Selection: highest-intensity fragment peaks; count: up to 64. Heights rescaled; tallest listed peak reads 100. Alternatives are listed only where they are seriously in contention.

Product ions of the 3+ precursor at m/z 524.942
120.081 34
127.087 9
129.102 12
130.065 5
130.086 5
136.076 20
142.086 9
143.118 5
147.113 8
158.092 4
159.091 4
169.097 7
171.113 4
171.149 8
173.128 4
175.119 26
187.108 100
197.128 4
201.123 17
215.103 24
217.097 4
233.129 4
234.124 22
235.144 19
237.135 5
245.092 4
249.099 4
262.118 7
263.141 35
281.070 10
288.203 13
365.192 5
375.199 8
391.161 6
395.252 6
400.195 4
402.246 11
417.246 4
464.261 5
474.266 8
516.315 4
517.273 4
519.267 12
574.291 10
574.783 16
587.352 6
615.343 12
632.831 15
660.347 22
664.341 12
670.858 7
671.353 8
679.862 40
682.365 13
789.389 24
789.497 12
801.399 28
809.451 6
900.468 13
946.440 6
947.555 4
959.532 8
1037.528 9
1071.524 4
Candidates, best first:
1. DVENRPGFAAVELR | 99%
Formula: C68H109N21O22 | Intensity explained: 39% | Protein: Tyrosine-protein kinase SYK (SYK, P43405) | Location: 612-625
Peaks accounted for:
immonium F	120.08
y1-NH3	158.09
y1	175.12
a2	187.11
b2	215.10
y2	288.20
ENR internal	400.20
y3	417.25
y4	516.32
prec-NH3^3	519.27
y5	587.35
y11^2	615.34
y12-H2O^2	670.86
y12-NH3^2	671.35
y12^2	679.86
y9	959.53

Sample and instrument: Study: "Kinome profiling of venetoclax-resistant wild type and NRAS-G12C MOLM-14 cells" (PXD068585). Organism of origin: Homo sapiens. The enzyme used for digestion was trypsin. Instrument used: Q Exactive HF. Fragmentation used: HCD.